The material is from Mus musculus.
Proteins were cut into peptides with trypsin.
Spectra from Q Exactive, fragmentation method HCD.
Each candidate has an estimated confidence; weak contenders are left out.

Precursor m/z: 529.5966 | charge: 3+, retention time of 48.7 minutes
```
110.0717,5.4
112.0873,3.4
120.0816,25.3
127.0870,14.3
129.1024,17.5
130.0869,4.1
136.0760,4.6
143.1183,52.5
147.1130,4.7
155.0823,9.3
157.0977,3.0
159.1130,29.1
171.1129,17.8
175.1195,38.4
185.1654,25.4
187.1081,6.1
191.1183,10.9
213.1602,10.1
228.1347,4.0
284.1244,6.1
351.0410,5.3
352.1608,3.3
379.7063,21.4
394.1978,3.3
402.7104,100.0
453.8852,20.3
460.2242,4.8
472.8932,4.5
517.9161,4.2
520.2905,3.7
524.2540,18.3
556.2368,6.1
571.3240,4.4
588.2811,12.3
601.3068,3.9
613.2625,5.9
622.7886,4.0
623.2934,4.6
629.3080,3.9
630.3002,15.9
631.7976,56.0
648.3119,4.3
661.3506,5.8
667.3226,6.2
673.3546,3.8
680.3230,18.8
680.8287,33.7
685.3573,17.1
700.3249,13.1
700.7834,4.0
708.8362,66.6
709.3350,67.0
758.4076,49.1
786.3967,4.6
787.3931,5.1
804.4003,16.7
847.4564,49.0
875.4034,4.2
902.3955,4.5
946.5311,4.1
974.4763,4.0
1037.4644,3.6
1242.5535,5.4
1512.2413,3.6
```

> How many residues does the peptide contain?
14 residues in total.

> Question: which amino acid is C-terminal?
Arginine, symbol R.

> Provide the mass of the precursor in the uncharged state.
M = (m/z − 1.00728) × 3 = 1585.768 Da.

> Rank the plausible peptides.
GLGPSQQDPNRFDR
Estimated confidence: high, 99%
Also possible: -

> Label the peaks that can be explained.
112.0873 imm R-NH3, 120.0816 imm F, 127.0870 internal GP-CO, 143.1183 a2, 155.0823 internal GP, 171.1129 b2, 175.1195 y1, 228.1347 b3, 394.1978 y6-NH3++, 402.7104 y6++, 453.8852 y11+++, 460.2242 y7++, 472.8932 y12+++, 524.2540 y8++, 556.2368 internal PSQQD, 588.2811 y9++, 622.7886 y10-H2O++, 623.2934 y10-H2O++ 13C, 630.3002 internal PNRFD, 631.7976 y10++, 680.3230 y11++, 700.3249 y12-NH3++, 708.8362 y12++, 709.3350 y12++ 13C, 786.3967 y6-H2O, 787.3931 y6-NH3